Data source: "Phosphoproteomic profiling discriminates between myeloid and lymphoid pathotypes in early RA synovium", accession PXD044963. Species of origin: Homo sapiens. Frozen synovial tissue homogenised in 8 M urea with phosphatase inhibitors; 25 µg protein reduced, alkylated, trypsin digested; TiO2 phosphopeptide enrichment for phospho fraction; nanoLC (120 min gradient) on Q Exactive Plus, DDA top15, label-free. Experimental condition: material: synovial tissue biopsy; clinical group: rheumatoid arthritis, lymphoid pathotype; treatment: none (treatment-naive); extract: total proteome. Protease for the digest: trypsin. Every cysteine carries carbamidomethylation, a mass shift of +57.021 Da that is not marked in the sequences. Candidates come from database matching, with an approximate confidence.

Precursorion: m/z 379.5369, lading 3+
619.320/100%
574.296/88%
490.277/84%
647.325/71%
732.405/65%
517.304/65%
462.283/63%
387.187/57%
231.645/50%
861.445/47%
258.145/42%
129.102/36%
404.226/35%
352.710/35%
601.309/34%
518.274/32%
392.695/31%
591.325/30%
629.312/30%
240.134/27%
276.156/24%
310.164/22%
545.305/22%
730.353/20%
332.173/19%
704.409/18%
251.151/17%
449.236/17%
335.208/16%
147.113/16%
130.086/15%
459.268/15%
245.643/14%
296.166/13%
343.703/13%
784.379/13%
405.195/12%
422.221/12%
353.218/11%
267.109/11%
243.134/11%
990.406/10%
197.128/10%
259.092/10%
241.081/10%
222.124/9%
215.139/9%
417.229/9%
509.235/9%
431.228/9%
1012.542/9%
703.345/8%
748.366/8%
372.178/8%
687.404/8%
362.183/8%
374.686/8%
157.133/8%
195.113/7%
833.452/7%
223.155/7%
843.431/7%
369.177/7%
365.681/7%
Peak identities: 147.113 = y1, 861.445 = y7, 431.228 = y7^2, 195.113 = b3^2, 518.274 = b4, 619.320 = b5, 310.164 = b5^2, 748.366 = b6, 374.686 = b6^2, 129.102 = y1-H2O, 130.086 = y1-NH3, 843.431 = y7-H2O, 422.221 = y7-H2O^2, 601.309 = b5-H2O, 730.353 = b6-H2O, 365.681 = b6-H2O^2, 490.277 = a4, 591.325 = a5, 372.178 = int(EEL)
Match: KM(+15.99)IETEELK
Assignment confidence: likely, 65%
Also possible: KM(+15.99)IETELEK (unlikely, 15%)